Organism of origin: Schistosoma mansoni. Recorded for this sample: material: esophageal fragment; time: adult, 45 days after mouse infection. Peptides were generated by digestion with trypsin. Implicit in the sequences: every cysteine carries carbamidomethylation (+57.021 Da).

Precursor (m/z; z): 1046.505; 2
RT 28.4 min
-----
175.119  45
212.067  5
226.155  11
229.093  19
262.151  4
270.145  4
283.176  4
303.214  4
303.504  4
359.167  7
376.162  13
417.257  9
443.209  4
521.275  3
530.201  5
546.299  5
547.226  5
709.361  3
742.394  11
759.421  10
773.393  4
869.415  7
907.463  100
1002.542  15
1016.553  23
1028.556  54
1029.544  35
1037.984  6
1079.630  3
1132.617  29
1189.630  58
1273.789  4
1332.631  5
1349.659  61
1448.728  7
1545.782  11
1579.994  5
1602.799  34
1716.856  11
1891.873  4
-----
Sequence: NNFNGPVCGPKPTYENKR
Confidence: confident
Close rivals: none
PTMs: only the fixed ones | Share of listed intensity explained: 70% | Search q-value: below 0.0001
Interpreted peaks:
  907.463 y7+
  1349.659 y11+
  1189.630 y10+
  175.119 y1+
  1602.799 y14+
  1132.617 y9+
  229.093 b2+
  376.162 b3+
  1545.782 y13+
  1716.856 y15+
  226.155 internal PK
  417.257 y3+
  1448.728 y12+
  1037.984 parent-NH3++
  530.201 b5-NH3+
  546.299 y4+
  547.226 b5+
  1332.631 y11-NH3+
  212.067 b2-NH3+
  283.176 internal GPK
  303.214 y2+
  443.209 internal CGPK
  773.393 y13++
  709.361 y5+